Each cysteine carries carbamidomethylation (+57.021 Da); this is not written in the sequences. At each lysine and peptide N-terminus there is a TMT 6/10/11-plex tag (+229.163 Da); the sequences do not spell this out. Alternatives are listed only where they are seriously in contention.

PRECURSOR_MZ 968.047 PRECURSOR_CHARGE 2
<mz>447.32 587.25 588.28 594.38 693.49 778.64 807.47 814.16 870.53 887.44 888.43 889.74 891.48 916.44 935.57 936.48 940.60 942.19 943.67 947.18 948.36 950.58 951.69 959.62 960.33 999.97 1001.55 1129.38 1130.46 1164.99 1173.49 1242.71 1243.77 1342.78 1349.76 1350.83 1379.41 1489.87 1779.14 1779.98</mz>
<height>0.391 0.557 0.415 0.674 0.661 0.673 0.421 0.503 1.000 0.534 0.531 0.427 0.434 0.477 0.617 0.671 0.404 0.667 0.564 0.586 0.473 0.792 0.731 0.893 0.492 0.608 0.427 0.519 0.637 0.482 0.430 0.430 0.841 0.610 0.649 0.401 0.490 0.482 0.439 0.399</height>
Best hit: DLEGENIEIVFAK
Est. probability: 99%
Modifications: only the fixed ones
Share of listed intensity explained: 17%
Source protein: Heterogeneous nuclear ribonucleoprotein Q (SYNCRIP, O60506)
Location: 395-407
Taxon: Homo sapiens
Observed mass: 1934.079 Da
Ion assignments: 447.32 y2, 594.38 y3, 693.49 y4, 935.57 y6, 587.25 b3, 887.44 b6, 1242.71 b9

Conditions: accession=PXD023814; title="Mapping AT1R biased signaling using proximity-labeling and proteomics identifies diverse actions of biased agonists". The sample was sourced from Homo sapiens. Sample conditions: material: cells (streptavidin-enriched proximity-labeled proteins); genotype: doxycycline-inducible AT1R-APEX overexpression; extract: biotin-streptavidin enrichment; method: TMT multiplexed labeling, Orbitrap. enzyme=trypsin. Precursors were fragmented using CID. Fragment tolerance: 0.5 m/z.